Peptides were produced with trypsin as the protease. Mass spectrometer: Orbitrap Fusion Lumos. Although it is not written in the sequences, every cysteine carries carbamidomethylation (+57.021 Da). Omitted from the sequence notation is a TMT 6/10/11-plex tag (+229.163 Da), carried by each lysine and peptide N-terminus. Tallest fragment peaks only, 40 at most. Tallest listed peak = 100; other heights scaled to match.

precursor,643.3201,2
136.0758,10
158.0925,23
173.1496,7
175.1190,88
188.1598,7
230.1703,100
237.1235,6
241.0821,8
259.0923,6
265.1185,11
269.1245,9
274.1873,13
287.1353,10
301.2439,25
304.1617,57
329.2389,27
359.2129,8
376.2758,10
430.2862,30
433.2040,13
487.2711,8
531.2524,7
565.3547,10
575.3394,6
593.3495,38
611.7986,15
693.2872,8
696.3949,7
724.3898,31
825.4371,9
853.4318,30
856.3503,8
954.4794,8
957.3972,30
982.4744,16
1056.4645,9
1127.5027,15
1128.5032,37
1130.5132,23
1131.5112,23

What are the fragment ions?
y1 +R (175.12), y2 +E (304.16), y3 +E (433.20), y5 +ME (693.29), y6 +Y (856.35), y7 +T (957.40), b1 +V (329.24), b2 +T (430.29), b3 +Y (593.35), b4 +M (724.39), b5 +E (853.43), b6 +E (982.47), y1-NH3 (158.09), y2-NH3 (287.14), b3-H2O (575.34), a1 (301.24), a3 (565.35), a4 (696.39), a5 (825.44), a6 (954.48), internal-TY-CO (237.12), internal-EE-H2O (241.08), internal-EE (259.09), internal-TY (265.12), immonium Y (136.08), cleaved tag (230.17)

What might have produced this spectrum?
  VTYMEEER (99%)

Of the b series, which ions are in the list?
b1, b2, b3, b4, b5 and b6.

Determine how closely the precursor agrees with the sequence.
The calculated m/z equals 643.3184; accordingly, the error equals +2.6 ppm.

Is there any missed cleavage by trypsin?
None present.

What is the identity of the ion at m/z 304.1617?
That's y2 at m/z 304.1617, in other words the last 2 residues (ER), charge 1+.